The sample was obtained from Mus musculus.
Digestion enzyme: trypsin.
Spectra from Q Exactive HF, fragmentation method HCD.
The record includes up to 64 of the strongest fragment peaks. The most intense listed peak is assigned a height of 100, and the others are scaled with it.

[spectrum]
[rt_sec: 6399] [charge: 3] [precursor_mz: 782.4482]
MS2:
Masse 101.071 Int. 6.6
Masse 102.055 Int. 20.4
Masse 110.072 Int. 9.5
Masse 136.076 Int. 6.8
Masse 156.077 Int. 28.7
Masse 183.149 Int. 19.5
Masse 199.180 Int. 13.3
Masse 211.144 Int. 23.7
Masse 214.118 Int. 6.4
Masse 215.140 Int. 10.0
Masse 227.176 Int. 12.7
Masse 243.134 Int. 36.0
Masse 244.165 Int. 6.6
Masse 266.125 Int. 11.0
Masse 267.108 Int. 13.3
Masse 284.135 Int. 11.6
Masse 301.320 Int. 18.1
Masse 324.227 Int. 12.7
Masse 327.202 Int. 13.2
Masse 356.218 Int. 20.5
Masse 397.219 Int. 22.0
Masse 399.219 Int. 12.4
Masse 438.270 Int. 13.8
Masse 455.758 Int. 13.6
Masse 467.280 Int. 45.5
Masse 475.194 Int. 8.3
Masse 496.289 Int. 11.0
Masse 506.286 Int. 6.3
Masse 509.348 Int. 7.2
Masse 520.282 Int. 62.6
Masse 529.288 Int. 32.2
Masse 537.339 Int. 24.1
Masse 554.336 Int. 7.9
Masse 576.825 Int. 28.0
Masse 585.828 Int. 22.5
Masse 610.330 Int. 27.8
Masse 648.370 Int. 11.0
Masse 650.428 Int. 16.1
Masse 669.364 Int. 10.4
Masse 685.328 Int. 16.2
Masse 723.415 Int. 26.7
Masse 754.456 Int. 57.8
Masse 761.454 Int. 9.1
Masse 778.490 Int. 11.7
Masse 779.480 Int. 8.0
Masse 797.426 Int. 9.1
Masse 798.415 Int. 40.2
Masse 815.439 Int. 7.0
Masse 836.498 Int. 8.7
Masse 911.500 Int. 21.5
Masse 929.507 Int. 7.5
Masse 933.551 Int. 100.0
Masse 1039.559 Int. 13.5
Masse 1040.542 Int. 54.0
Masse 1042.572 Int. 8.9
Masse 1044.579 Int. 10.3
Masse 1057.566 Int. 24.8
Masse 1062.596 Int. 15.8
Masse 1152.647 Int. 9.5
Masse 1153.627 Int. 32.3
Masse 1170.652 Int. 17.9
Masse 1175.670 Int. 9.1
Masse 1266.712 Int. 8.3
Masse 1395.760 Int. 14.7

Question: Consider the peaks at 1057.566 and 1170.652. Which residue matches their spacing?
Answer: They sit 113.086 apart, and that matches leucine or isoleucine (L/I) (residue mass 113.084).

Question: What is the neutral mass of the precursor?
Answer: 2344.323 Da [(m/z − 1.00728) × 3].

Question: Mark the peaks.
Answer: y1 156.077 | y2 284.135 | y3 397.219 | y4 496.289 | y5 610.330 | y6 723.415 | y7 836.498 | y8 933.551 | y8(2+) 467.280 | y9 1062.596 | y10 1175.670 | b7 815.439 | b9 1057.566 | b9(2+) 529.288 | b10 1170.652 | b10(2+) 585.828 | y2-18 266.125 | y2-17 267.108 | y9-18 1044.579 | b4-17 475.194 | b6-17 685.328 | b7-18 797.426 | b7-17 798.415 | b7-18(2+) 399.219 | b8-17 911.500 | b8-18(2+) 455.758 | b9-18 1039.559 | b9-17 1040.542 | b9-18(2+) 520.282 | b10-18 1152.647 | b10-17 1153.627 | b10-18(2+) 576.825 | b11-17 1266.712 | b12-17 1395.760 | a1 101.071 | internal PL-28 183.149 | internal LI-28 199.180 | internal PL 211.144 | internal NV 214.118 | internal LE-28 215.140 | internal LI 227.176 | internal LE 243.134 | internal PLI 324.227 | internal LNV 327.202 | internal ILE 356.218 | internal PLLN 438.270 | internal PLLNV 537.339 | internal PLLNVI 650.428 | Imm-E 102.055 | Imm-H 110.072

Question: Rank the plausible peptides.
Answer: QPEHPLILELLEPLLNVIQH
Probability: 99%
Competing matches: -

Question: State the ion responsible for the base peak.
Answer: The ion y8 accounts for m/z 933.551: the last 8 residues (PLLNVIQH), charge 1+.